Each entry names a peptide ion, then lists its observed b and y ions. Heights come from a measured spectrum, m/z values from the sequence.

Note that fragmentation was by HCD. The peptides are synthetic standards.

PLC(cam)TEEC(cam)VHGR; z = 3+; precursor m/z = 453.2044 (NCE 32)
175.119	14	y1
185.103	18	y3^2
211.144	35	b2
232.140	55	y2
234.638	7	y4^2
314.653	11	y5^2
369.199	96	y3
371.175	18	b3
379.174	8	y6^2
443.695	9	y7^2
468.268	41	y4
472.222	7	b4
494.219	35	y8^2
563.736	1	b9^2
574.235	100	y9^2
601.265	10	b5
628.298	41	y5
630.777	30	y10^2
730.308	10	b6
757.341	36	y6
886.384	36	y7
890.338	4	b7
987.431	34	y8
989.407	3	b8
1147.462	4	y9

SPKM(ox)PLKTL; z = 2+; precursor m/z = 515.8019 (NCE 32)
132.102	17	y1
185.092	27	b2
233.150	100	y2
279.141	4	b5^2
313.187	63	b3
361.245	30	y3
399.731	18	b7^2
423.760	27	y7^2
450.255	57	b8^2
460.222	43	b4
472.286	35	y8^2
474.329	4	y4
557.275	8	b5
571.381	53	y5
670.359	66	b6
718.417	21	y6
798.454	32	b7
846.512	18	y7
943.565	3	y8

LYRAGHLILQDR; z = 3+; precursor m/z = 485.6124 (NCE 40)
175.119	100	y1
217.132	8	b3^2
290.146	7	y2
349.690	36	b6^2
406.232	11	b7^2
418.204	18	y3
476.272	4	y8^2
531.289	59	y4
561.314	13	b5
644.373	39	y5
671.373	12	y11^2
698.373	48	b6
811.457	6	b7

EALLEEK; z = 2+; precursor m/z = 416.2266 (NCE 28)
147.113	16	y1
201.087	11	b2
259.645	4	y4^2
276.155	38	y2
314.171	3	b3
316.187	21	y5^2
351.705	1	y6^2
405.198	59	y3
427.255	1	b4
518.282	100	y4
556.298	1	b5
631.366	41	y5
702.403	6	y6

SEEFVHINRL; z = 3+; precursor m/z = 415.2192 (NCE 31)
132.102	2	y1
217.082	21	b2
288.203	5	y2
326.698	91	y5^2
346.124	3	b3
376.232	14	y6^2
402.246	59	y3
449.767	15	y7^2
514.288	8	y8^2
515.330	89	y4
652.389	100	y5
751.457	31	y6
898.526	13	y7

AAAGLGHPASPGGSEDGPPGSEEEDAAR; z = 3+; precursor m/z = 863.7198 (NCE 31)
143.081	8	b2
175.119	6	y1
214.119	3	b3
246.156	4	y2
271.140	5	b4
317.193	16	y3
384.224	3	b5
432.220	6	y4
441.246	2	b6
522.765	2	b13^2
530.731	21	y10^2
561.263	6	y5
566.281	1	b14^2
578.305	23	b7
579.257	100	y11^2
607.768	6	y12^2
665.281	2	y13^2
675.357	2	b8
688.315	1	b16^2
690.305	10	y6
716.826	3	b17^2
746.394	8	b9
765.353	2	b18^2
819.348	11	y7
833.426	20	b10
878.866	6	y18^2
906.380	13	y8
963.401	19	y9
987.501	4	b12
1044.522	5	b13
1060.454	63	y10
1103.468	2	y23^2
1131.554	5	b14
1157.507	17	y11
1188.520	1	y25^2
1214.528	13	y12
1224.039	1	y26^2
1260.597	4	b15
1329.555	6	y13
1375.624	7	b16
1432.645	17	b17
1458.598	1	y14

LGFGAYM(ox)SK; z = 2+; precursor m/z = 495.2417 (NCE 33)
147.113	7	y1
171.113	31	b2
234.145	15	y2
308.144	1	y5^2
318.181	4	b3
336.655	1	y6^2
375.203	1	b4
381.180	29	y3
410.189	11	y7^2
544.244	34	y4
609.303	15	b6
615.281	29	y5
672.302	100	y6
819.371	19	y7
876.392	50	y8

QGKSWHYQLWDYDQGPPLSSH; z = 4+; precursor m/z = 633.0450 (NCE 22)
156.077	2	y1
186.087	2	b2
319.169	100	y6^2
330.141	9	y3
347.680	21	y7^2
411.709	11	y8^2
443.225	3	y4
477.226	2	b11^3
540.278	66	y5
564.783	8	b9^2
569.923	27	b13^3
608.267	3	y11^2
612.609	6	b14^3
631.617	30	b15^3
637.330	79	y6
657.823	15	b10^2
663.967	3	b16^3
694.352	68	y7
715.336	60	b11^2
796.868	32	b12^2
822.410	6	y8
854.381	45	b13^2
918.410	16	b14^2
937.437	3	y9
946.921	37	b15^2

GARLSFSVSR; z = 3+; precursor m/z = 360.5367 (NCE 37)
129.066	7	b2
143.087	2	b3^2
175.119	64	y1
181.113	1	y3^2
243.145	4	b5^2
262.151	86	y2
285.167	56	b3
361.219	66	y3
398.251	11	b4
448.251	100	y4
476.272	2	y8^2
485.283	43	b5
511.791	1	y9^2
595.320	9	y5
632.352	8	b6
682.352	2	y6
719.383	3	b7